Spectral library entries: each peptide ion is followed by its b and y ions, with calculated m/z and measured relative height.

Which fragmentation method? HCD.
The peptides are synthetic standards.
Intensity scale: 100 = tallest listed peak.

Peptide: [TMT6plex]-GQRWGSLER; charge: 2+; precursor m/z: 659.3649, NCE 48
175.119/100 <y1>
287.192/16 <b1>
304.162/4 <y2>
415.250/18 <b2>
417.246/6 <y3>
451.246/6 <b6++>
504.278/3 <y4>
561.299/13 <y5>
571.351/6 <b3>
747.378/17 <y6>
814.452/3 <b5>
901.484/3 <b6>

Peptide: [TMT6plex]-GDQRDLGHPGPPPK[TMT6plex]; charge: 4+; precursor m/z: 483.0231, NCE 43
237.168/13 <y2++>
285.694/46 <y3++>
287.192/3 <b1>
334.221/16 <y4++>
343.693/2 <b4++>
370.195/3 <b8+++>
376.276/57 <y1>
401.206/22 <b5++>
402.219/65 <b2>
421.553/2 <b10+++>
457.748/4 <b6++>
473.328/100 <y2>
486.259/39 <b7++>
530.277/3 <b3>
554.788/67 <b8++>
570.381/49 <y3>
603.315/5 <b9++>
631.826/9 <b10++>
667.434/5 <y4>
724.456/5 <y5>
801.405/1 <b5>
971.511/5 <b7>

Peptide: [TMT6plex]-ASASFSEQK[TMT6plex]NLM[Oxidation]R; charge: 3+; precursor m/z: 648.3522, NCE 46
175.119/80 <y1>
301.207/53 <b1>
388.239/49 <b2>
459.276/56 <b3>
546.308/100 <b4>
693.377/40 <b5>
697.888/21 <b9++>
754.909/23 <b10++>
780.409/34 <b6>
811.451/3 <b11++>
909.452/28 <b7>
1037.510/19 <b8>

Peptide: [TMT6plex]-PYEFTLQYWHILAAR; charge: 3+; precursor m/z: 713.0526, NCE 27
175.119/16 <y1>
246.156/8 <y2>
317.193/22 <y3>
340.714/47 <y6++>
430.277/50 <y4>
433.753/30 <y7++>
490.286/3 <b2>
515.285/25 <y8++>
543.361/59 <y5>
579.314/11 <y9++>
619.329/16 <b3>
635.856/15 <y10++>
680.420/100 <y6>
686.380/2 <y11++>
759.914/5 <y12++>
766.397/20 <b4>
797.898/46 <b10++>
854.440/30 <b11++>
866.500/58 <y7>
867.445/54 <b5>
910.982/11 <b12++>
946.501/12 <b13++>
980.529/24 <b6>
982.019/7 <b14++>
1029.563/38 <y8>
1108.588/32 <b7>
1157.621/15 <y9>
1270.705/3 <y10>
1271.651/25 <b8>
1457.730/9 <b9>

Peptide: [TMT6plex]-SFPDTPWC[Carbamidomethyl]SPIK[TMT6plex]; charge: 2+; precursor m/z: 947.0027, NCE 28
317.202/26 <b1>
376.276/40 <y1>
464.271/75 <b2>
489.360/2 <y2>
558.807/3 <y7++>
561.323/2 <b3>
586.413/37 <y3>
609.331/1 <y8++>
673.445/20 <y4>
676.350/100 <b4>
715.371/11 <y10++>
777.398/38 <b5>
788.905/16 <y11++>
833.475/13 <y5>
1019.555/3 <y6>
1060.530/6 <b7>
1116.607/31 <y7>
1217.655/45 <y8>
1220.561/5 <b8>
1307.593/7 <b9>
1429.735/19 <y10>
1517.730/5 <b11>

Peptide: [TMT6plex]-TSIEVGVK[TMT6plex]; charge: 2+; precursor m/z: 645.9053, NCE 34
331.218/51 <b1>
376.276/81 <y1>
418.250/51 <b2>
475.344/18 <y2>
531.334/41 <b3>
532.366/97 <y3>
631.434/68 <y4>
660.377/100 <b4>
759.445/46 <b5>
760.477/56 <y5>
816.466/34 <b6>
873.561/19 <y6>
915.535/29 <b7>
960.593/38 <y7>

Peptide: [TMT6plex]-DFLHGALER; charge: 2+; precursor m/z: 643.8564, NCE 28
175.119/100 <y1>
304.162/6 <y2>
341.685/5 <y6++>
345.197/64 <b1>
371.708/4 <b4++>
400.219/21 <b5++>
417.246/5 <y3>
435.737/32 <b6++>
488.283/6 <y4>
492.266/45 <b2>
545.304/35 <y5>
556.801/35 <b8++>
605.350/51 <b3>
682.363/47 <y6>
742.409/36 <b4>
795.447/19 <y7>
799.430/11 <b5>
870.467/14 <b6>
942.516/41 <y8>
983.551/11 <b7>
1112.594/46 <b8>

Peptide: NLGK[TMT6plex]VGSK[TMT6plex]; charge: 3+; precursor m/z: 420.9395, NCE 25
228.134/14 <b2>
285.156/3 <b3>
321.710/7 <b4++>
371.245/2 <b5++>
376.276/9 <y1>
463.308/11 <y2>
488.831/12 <y5++>
517.342/100 <y6++>
520.329/41 <y3>
619.398/11 <y4>

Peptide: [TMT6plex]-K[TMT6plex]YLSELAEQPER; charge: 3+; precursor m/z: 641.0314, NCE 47
175.119/100 <y1>
294.218/36 <b1++>
304.162/5 <y2>
375.749/32 <b2++>
401.214/35 <y3>
432.291/31 <b3++>
475.807/33 <b4++>
529.273/19 <y4>
540.329/71 <b5++>
587.428/12 <b1>
596.871/19 <b6++>
632.389/7 <b7++>
658.315/4 <y5>
696.911/2 <b8++>
729.353/7 <y6>
750.491/5 <b2>
842.437/8 <y7>
863.576/3 <b3>
950.608/3 <b4>
971.479/1 <y8>
1058.511/4 <y9>
1079.650/5 <b5>
1171.595/3 <y10>
1334.659/2 <y11>

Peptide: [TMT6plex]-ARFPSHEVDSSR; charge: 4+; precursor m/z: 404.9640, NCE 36
175.119/55 <y1>
229.158/23 <b2++>
262.151/13 <y2>
301.207/7 <b1>
302.692/10 <b3++>
309.178/7 <b6+++>
349.183/91 <y3>
351.218/8 <b4++>
352.193/8 <b7+++>
394.734/72 <b5++>
415.194/2 <y7++>
423.558/2 <b9+++>
457.308/3 <b2>
463.264/94 <b6++>
464.210/100 <y4>
527.785/32 <b7++>
563.278/40 <y5>
604.377/2 <b3>
692.321/19 <y6>
788.462/17 <b5>

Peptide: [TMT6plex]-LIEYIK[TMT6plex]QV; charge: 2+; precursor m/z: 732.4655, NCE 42
343.254/100 <b1>
456.338/37 <b2>
585.381/96 <b3>
603.403/48 <y3>
609.897/20 <b6++>
673.926/5 <b7++>
716.487/22 <y4>
748.444/65 <b4>
861.528/36 <b5>
879.550/27 <y5>
1008.593/17 <y6>
1121.677/16 <y7>

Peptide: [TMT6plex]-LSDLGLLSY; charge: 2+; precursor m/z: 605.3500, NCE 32
182.081/44 <y1>
269.113/62 <y2>
343.254/5 <b1>
382.197/3 <y3>
430.286/3 <b2>
545.313/19 <b3>
658.397/9 <b4>
715.419/95 <b5>
828.503/100 <b6>
941.587/19 <b7>
1028.619/2 <b8>